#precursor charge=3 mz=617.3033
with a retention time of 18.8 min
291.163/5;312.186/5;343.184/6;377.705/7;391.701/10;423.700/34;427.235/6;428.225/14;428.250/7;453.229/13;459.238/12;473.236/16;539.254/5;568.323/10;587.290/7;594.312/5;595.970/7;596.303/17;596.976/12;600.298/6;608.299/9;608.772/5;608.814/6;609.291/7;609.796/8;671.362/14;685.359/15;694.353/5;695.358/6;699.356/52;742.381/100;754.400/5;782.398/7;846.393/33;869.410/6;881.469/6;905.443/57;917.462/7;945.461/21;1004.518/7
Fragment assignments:
ion	m/z
y3	291.163
y7^2	343.184
b7^2	423.700
y4	428.225
y9^2	453.229
b8^2	473.236
b5	568.323
prec-CH4SO^3	595.970
a6	671.362
y7	685.359
b6	699.356
y8	742.381
b7-CH4SO	782.398
b7	846.393
b8-CH4SO	881.469
y9	905.443
a8	917.462
b8	945.461
y10	1004.518
Match: LNRPSMM[Oxidation]VYGGSIHSGK, very likely; else LNRPSM[Oxidation]MVYGGSIHSGK, long shot
Monoisotopic mass: 1848.8975 Da
Mass error: -5.1 ppm
Measured neutral mass: 1848.888 Da
Stretches of unproven order: L1-S5, G11-I13, S15-K17

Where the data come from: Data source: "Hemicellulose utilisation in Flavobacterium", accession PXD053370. The specimen is from Flavobacterium sp. F52. The sample: strain: DSM2064 (UW101); material: whole cells; medium: minimal A medium with xyloglucan. Protease for the digest: trypsin. Instrument of acquisition: Orbitrap Fusion.